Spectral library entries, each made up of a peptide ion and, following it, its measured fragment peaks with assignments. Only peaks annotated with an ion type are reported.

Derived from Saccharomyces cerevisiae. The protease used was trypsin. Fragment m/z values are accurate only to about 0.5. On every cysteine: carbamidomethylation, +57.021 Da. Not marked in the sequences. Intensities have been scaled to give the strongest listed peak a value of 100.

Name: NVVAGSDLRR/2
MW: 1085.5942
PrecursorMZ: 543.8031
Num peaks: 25
214.2 16 b2+
313.2 42 b3+
384.3 36 b4+
385.3 12 b4+ isotope
424.3 7 b5-NH3+
437.3 58 y8++
444.3 100 y3+
445.3 16 y3+ isotope
486.8 27 y9++
528.3 16 b6+
529.3 7 b6+ isotope
534.8 59 prec-H2O++
559.4 17 y4+
628.4 14 y5-H2O+
629.4 17 y5-NH3+
643.3 14 b7+
703.4 51 y6+
704.4 13 y6+ isotope
756.4 15 b8+
774.5 94 y7+
775.4 24 y7+ isotope
855.5 34 y8-H2O+
873.5 80 y8+
874.5 24 y8+ isotope
912.5 7 b9+
Confidence: 99%

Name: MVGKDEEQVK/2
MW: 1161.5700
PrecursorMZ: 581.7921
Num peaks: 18
231.2 34 b2+
288.2 5 b3+
357.3 14 y3-NH3+
466.8 93 y8++
503.3 11 y4+
514.3 6 b5-NH3+
516.3 43 y9++
531.3 21 b5+
615.3 7 y5-NH3+
632.4 28 y5+
633.4 7 y5+ isotope
642.3 6 b6-H2O+
660.4 6 b6+
747.4 31 y6+
875.5 9 y7+
876.5 4 y7+ isotope
917.4 22 b8+
932.5 100 y8+
Confidence: 98%

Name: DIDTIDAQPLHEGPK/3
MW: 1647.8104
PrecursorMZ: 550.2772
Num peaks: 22
201.2 6 a2+
244.2 5 y2+
284.2 8 y3-NH3+ or y5++
344.2 10 b3+
389.2 10 y7++
413.2 5 y4-NH3+
430.3 23 y4+
445.2 30 b4+
446.2 11 b4+ isotope
541.8 8 b10++
546.3 28 y10++
567.3 49 y5+
602.9 31 y11++
653.4 13 y12++
680.4 17 y6+
710.9 56 y13++
777.5 100 y7+
778.5 59 y7+ isotope
888.5 11 y8-NH3+
905.5 14 y8+
976.6 10 y9+
1091.6 18 y10+
Confidence: 99%

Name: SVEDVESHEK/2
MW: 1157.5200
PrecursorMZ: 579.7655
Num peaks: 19
413.3 25 y3+
431.2 9 b4+
477.8 12 y8-H2O++
482.2 3 y4-H2O+
486.8 26 y8++
500.3 32 y4+
501.3 8 y4+ isotope
530.3 3 b5+
536.3 17 y9++
629.3 21 y5+
710.4 5 y6-H2O+
728.4 48 y6+
729.4 4 y6+ isotope
746.4 8 b7+
843.4 19 y7+
954.5 4 y8-H2O+
955.5 16 y8-NH3+
972.5 100 y8+
973.5 45 y8+ isotope
Confidence: 99%

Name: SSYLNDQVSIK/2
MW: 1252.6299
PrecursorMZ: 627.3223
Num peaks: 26
260.2 2 y2+
310.2 5 a3+
320.2 33 b3-H2O+
338.2 13 b3+
347.3 18 y3+
446.3 4 y4+
451.3 11 b4+
540.3 23 y9++
548.3 3 b5-NH3+
556.4 2 y5-H2O+
557.4 7 y5-NH3+
574.4 16 y5+
575.4 4 y5+ isotope
618.4 8 prec-H2O++
689.4 33 y6+
690.3 3 y6+ isotope
786.4 6 y7-NH3+
803.5 100 y7+
804.4 4 y7+ isotope
808.4 3 b7+
899.5 3 y8-NH3+
907.5 3 b8+
916.6 41 y8+
917.6 9 y8+ isotope
1079.6 5 y9+
1080.6 3 y9+ isotope
Confidence: 99%